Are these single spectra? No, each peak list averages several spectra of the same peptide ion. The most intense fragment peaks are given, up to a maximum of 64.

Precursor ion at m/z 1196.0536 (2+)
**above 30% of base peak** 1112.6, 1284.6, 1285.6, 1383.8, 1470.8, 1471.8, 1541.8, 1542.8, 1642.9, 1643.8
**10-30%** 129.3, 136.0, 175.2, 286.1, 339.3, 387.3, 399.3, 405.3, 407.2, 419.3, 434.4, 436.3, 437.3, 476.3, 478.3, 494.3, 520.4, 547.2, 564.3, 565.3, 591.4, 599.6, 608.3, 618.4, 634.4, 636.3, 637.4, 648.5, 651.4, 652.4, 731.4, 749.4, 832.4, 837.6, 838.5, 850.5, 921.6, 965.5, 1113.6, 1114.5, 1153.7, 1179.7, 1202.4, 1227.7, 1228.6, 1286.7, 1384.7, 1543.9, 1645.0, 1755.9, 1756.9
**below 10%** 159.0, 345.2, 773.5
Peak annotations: 159.0 Imm-W, 175.2 y1, 345.2 b4, 419.3 y3-NH3, 436.3 y3, 547.2 b6-H2O, 564.3 y4, 565.3 b6, 608.3 a7, 618.4 b7-H2O, 634.4 y5-NH3, 636.3 b7, 637.4 b7 isotope, 651.4 y5, 731.4 b8-H2O, 749.4 b8, 832.4 b9-H2O, 837.6 y6, 838.5 y6 isotope, 850.5 b9, 921.6 b10, 965.5 y7, 1112.6 y8, 1113.6 y8 isotope, 1227.7 y9, 1228.6 y9 isotope, 1284.6 y10, 1285.6 y10 isotope, 1383.8 y11, 1384.7 y11 isotope, 1470.8 y12, 1471.8 y12 isotope, 1541.8 y13, 1542.8 y13 isotope, 1642.9 y14, 1643.8 y14 isotope, 1755.9 y15, 1756.9 y15 isotope
Possible sequences:
* AASDYGALTASVGDFQWSQNFR (99%)
Mods: none
Elemental formula: C106H151N29O35
Theoretical neutral mass: 2390.0927 Da
Bond coverage: 16 of 21

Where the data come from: Species of origin: Zea mays. The spectra were recorded with HCD fragmentation. The fragment scans are low resolution (about ±0.5 m/z).